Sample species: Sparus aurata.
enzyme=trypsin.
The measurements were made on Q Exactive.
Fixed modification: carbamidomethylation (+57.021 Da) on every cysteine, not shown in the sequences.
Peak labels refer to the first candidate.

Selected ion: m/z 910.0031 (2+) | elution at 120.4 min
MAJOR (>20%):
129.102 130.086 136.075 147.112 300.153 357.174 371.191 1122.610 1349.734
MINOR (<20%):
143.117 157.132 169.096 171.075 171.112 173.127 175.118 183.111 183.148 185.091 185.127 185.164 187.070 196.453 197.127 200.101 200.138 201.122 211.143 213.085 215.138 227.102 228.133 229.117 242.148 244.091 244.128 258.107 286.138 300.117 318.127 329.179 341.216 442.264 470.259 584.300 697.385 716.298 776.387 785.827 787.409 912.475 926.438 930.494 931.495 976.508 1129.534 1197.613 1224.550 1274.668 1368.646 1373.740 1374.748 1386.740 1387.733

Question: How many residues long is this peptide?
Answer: 17 residues in total.

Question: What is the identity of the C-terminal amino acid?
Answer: K, lysine.

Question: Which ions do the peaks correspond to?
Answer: y1 = 147.112, y8 = 912.475, y10 = 1122.610, y12 = 1349.734, b2 = 185.127, b3 = 300.153, b4 = 371.191, b5 = 470.259, b6 = 584.300, b7 = 697.385, y1-H2O = 129.102, y1-NH3 = 130.086, a2 = 157.132, a5 = 442.264, int(ADA) = 258.107, int(DAV) = 286.138, int(ADAV) = 357.174

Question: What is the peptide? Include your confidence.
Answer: IADAVNIPLGHLEESLK 0.99